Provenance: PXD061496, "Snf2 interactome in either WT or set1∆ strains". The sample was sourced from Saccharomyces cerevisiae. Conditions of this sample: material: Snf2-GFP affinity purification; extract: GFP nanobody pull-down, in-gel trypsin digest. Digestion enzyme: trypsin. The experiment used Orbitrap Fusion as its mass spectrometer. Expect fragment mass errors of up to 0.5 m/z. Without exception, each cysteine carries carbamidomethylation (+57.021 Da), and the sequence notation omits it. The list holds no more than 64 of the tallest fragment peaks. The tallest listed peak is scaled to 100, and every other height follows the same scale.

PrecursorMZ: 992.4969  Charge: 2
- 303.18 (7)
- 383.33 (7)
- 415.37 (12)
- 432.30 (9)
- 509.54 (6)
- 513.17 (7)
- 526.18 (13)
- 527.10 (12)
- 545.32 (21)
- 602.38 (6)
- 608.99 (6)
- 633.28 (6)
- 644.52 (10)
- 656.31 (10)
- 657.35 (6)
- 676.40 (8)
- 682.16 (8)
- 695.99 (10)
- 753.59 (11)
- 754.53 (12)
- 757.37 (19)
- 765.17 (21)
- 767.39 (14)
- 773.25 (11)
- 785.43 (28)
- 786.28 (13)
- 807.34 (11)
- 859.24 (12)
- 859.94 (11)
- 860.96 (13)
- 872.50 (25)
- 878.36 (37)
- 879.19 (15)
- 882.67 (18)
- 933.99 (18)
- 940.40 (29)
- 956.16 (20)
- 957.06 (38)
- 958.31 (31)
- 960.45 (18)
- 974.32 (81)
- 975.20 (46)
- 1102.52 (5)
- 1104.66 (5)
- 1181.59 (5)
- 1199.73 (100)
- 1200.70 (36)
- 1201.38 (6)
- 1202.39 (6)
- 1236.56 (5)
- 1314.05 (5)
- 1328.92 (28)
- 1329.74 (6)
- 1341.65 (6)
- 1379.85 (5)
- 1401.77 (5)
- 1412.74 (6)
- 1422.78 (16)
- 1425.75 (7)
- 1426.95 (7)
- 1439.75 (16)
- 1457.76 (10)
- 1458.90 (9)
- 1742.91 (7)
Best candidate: IQK[Formyl]EEEPENNTVIEGVK
Estimated confidence: tentative, 45%
Could also be: [Formyl]-IQKEEEPENNTVIEGVK (tentative, 40%)
From protein: SWI/SNF complex subunit SWI3 (SWI3, P32591)
Location: 166-182
Measured neutral mass: 1982.979 Da
Fragment annotation (top candidate):
y3	303.18
y4	432.30
y5	545.32
y6	644.52
y10	1102.52
y11	1199.73
y12	1328.92
y13	1457.76
y15	1742.91
b5	656.31
b6	785.43
b7	882.67
b12	1439.75
y4-NH3	415.37
y11-H2O	1181.59
b4-H2O	509.54
b6-H2O	767.39
b12-NH3	1422.78
a6	757.37
b6 iso1	786.28
y11 iso1	1200.70
y12 iso1	1329.74
y13 iso1	1458.90